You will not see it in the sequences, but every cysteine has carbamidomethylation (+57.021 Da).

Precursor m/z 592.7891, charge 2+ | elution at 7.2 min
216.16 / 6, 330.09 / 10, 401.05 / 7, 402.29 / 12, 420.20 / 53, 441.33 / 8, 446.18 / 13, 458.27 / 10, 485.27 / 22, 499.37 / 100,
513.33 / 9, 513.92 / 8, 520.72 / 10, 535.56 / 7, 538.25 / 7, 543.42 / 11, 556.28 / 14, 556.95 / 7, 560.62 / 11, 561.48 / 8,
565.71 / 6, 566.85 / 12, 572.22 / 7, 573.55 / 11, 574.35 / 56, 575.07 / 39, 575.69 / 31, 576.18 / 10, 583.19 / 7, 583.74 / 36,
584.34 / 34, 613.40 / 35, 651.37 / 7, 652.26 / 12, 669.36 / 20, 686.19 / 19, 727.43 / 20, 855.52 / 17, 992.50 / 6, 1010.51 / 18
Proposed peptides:
* GSANQNNPQVR: 99%
Mods: none; Theoretical neutral mass: 1183.5694 Da; Error: -4.8 ppm; Matched intensity: 47%; Backbone bonds with an ion: 8 of 10; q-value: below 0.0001; Protein match: Polycystin domain-containing protein (AB1Y20_013341, A0AB34IKE0); Location: 413-423; Taxon: Prymnesium parvum
Ion assignments:
| m/z | ion |
|---|---|
| 216.16 | b3+ |
| 330.09 | b4+ |
| 402.29 | y3+ |
| 458.27 | b5+ |
| 485.27 | y8++ |
| 499.37 | y4+ |
| 520.72 | y9++ |
| 572.22 | b6+ |
| 583.74 | parent-H2O++ |
| 613.40 | y5+ |
| 669.36 | b7-NH3+ |
| 686.19 | b7+ |
| 727.43 | y6+ |
| 855.52 | y7+ |
| 992.50 | b10-H2O+ |
| 1010.51 | b10+ |

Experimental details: Derived from Prymnesium parvum. Recorded for this sample: strain: 12B1; material: lyophilized cell pellet; extract: tryptic peptides (urea/SDS lysate). Digestion protease: trypsin. Which instrument and fragmentation? Orbitrap Fusion and CID. MS2 resolution: low (0.5 m/z tolerance).